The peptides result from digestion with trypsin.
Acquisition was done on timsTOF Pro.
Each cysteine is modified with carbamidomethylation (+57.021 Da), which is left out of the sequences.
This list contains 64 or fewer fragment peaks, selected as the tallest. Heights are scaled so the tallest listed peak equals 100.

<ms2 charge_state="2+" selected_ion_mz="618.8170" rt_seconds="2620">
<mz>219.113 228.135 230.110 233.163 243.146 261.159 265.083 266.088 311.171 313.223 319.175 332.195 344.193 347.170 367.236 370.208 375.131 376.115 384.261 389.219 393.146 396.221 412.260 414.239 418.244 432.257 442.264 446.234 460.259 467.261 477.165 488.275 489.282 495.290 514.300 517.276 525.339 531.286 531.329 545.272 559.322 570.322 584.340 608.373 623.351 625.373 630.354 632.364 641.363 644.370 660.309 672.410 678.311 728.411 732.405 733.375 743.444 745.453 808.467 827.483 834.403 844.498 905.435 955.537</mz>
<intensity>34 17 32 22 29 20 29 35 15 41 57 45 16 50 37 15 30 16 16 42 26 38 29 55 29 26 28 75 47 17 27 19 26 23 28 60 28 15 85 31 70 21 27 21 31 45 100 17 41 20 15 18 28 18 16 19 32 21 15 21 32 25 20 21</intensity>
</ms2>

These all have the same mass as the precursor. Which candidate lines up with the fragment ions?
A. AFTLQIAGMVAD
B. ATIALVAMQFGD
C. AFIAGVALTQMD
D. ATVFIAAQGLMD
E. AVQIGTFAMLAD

Chosen: C (AFIAGVALTQMD). Matched b and y ions: 1 for A, 0 for B, 12 for C, 1 for D and 2 for E.

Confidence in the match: 0.99
Fragment annotation: 219.113 b(2), 228.135 int(AGV), 265.083 y(2), 332.195 b(3), 375.131 y(3)-H2O, 376.115 y(3)-NH3, 389.219 int(FIAG), 393.146 y(3), 432.257 a(5), 460.259 b(5), 477.165 y(4)-NH3, 531.329 a(6), 559.322 b(6), 630.354 b(7), 660.309 y(6)-H2O, 678.311 y(6), 743.444 b(8), 834.403 y(8), 844.498 b(9), 905.435 y(9), 955.537 b(10)-NH3